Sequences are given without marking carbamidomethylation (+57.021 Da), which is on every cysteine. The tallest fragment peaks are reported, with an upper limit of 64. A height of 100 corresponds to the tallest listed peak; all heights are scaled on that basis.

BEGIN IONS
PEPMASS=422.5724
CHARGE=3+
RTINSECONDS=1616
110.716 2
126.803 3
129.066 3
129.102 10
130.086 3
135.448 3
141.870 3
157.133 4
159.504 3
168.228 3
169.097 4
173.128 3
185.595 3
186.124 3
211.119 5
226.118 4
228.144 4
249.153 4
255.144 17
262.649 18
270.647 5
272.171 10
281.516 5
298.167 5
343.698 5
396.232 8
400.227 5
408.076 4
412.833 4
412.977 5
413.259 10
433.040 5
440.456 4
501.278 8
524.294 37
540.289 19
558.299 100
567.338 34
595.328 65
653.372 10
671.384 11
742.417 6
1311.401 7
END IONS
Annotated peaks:
* 272.171 = y(2)
* 400.227 = y(3)
* 501.278 = y(4)
* 558.299 = y(5)
* 671.384 = y(6)
* 742.417 = y(7)
* 228.144 = b(2)
* 396.232 = b(4)
* 524.294 = b(5)
* 262.649 = b(5)^2
* 595.328 = b(6)
* 298.167 = b(6)^2
* 255.144 = y(2)-NH3
* 540.289 = y(5)-H2O
* 270.647 = y(5)-H2O^2
* 653.372 = y(6)-H2O
* 211.119 = b(2)-NH3
* 169.097 = PA internal
* 226.118 = QP internal
Ranking:
  ARPAQAIGTQPR - very high, 99%
PTMs: none; Molecular formula: C53H92N20O16; Matched intensity: 72%; Backbone bonds with an ion: 8 of 11; Organism: Homo sapiens; Measured neutral mass: 1264.695 Da; Residues whose order the peaks leave open: A1-R2, P3-A4, P11-R12

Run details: Origin (species): Homo sapiens. Fragmentation type: HCD.